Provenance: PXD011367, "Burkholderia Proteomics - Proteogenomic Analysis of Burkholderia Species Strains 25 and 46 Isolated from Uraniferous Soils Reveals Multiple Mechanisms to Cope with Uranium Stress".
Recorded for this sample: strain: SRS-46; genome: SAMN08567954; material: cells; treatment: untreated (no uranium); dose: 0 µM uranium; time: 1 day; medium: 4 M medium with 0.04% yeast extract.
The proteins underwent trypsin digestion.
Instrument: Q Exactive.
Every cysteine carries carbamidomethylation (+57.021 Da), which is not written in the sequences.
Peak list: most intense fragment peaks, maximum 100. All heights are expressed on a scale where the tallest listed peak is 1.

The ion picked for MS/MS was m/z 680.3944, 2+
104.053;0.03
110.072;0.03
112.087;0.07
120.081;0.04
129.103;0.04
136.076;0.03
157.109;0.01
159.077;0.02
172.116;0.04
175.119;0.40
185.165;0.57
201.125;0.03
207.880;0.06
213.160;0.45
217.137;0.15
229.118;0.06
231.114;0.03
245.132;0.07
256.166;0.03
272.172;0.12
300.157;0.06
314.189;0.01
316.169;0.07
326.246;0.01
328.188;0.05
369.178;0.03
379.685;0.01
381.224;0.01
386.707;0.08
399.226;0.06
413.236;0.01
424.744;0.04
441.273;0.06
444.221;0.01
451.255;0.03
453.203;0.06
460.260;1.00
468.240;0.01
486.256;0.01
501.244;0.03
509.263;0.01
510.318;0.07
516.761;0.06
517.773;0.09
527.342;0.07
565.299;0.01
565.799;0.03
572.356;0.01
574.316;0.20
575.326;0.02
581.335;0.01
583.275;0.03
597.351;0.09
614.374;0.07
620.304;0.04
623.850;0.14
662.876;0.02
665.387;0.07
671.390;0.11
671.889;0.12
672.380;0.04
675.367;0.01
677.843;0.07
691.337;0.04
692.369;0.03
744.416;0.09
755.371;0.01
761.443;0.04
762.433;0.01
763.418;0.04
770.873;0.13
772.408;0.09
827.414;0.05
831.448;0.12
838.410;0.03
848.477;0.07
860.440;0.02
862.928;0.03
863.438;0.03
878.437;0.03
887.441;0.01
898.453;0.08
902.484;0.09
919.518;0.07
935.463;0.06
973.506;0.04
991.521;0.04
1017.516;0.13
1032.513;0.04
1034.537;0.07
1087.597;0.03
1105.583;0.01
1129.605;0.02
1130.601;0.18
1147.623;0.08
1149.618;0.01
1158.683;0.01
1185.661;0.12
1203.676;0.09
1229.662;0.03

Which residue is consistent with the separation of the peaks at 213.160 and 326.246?
The gap equals 113.086 and corresponds to leucine or isoleucine (L/I), which has a residue mass of 113.084.

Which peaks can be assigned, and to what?
460.260 → y8++
185.165 → a2+
213.160 → b2+
175.119 → y1+
574.316 → y10++
1130.601 → y10-NH3+
623.850 → y11++
1017.516 → y9-NH3+
1185.661 → b11+
671.889 → p-H2O++ iso1
831.448 → y7-NH3+
671.390 → p-H2O++
517.773 → y9++
744.416 → y6-NH3+
902.484 → y8-NH3+
597.351 → y5-NH3+
1147.623 → y10+
614.374 → y5+
1034.537 → y9+
112.087 → R-NH3 immonium
510.318 → y4-NH3+
848.477 → y7+
527.342 → y4+
919.518 → y8+
300.157 → LDA internal
441.273 → b4+
399.226 → VLDA internal
229.118 → LD internal
328.188 → VLD internal
120.081 → F immonium
424.744 → y7++
761.443 → y6+
201.125 → LD-CO internal
451.255 → y8-H2O++
1229.662 → y11-NH3+
565.799 → y10-NH3++
1129.605 → y10-H2O+
159.077 → AS internal
509.263 → y9-NH3++
581.335 → b6-H2O+
381.224 → y6++
326.246 → b3+
157.109 → y1-H2O+

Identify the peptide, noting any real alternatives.
IVLDASFSPVRR [confident]